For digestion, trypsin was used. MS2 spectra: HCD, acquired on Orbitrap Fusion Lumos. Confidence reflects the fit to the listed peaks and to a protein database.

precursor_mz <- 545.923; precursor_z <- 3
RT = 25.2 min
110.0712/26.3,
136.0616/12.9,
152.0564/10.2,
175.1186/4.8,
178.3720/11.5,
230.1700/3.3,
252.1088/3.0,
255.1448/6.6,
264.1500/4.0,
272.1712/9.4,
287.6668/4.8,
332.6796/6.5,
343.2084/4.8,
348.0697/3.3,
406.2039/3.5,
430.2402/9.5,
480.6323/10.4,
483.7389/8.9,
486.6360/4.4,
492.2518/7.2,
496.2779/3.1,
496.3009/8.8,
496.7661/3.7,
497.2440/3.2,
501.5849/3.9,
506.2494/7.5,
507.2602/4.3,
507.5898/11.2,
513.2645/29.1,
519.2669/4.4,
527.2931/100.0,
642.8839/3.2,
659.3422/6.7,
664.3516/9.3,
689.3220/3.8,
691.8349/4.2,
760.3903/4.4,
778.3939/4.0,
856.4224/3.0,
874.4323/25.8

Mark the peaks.
175.1186 [y1+ +R], 272.1712 [y2+ +P], 343.2084 [y3+ +A], 430.2402 [y4+ +S], 527.2931 [y5+ +P], 264.1500 [y5++], 664.3516 [y6+ +H], 332.6796 [y6++], 778.3939 [y7+ +N], 497.2440 [y10++ +GGT], 255.1448 [y2-NH3+], 659.3422 [b6-H3PO4+], 760.3903 [b7-H3PO4+], 874.4323 [b8-H3PO4+], 506.2494 [b9-H3PO4++], 513.2645 [prec-H3PO4+++], 252.1088 [internal-NH], 110.0712 [Imm-H]

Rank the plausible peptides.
{"(+304.21)-GGGS(+79.97)GGTNHPSAPR": "secure, 98%"}

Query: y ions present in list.
y1, y2, y3, y4, y5, y6, y7 and y10.

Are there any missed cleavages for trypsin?
No, none.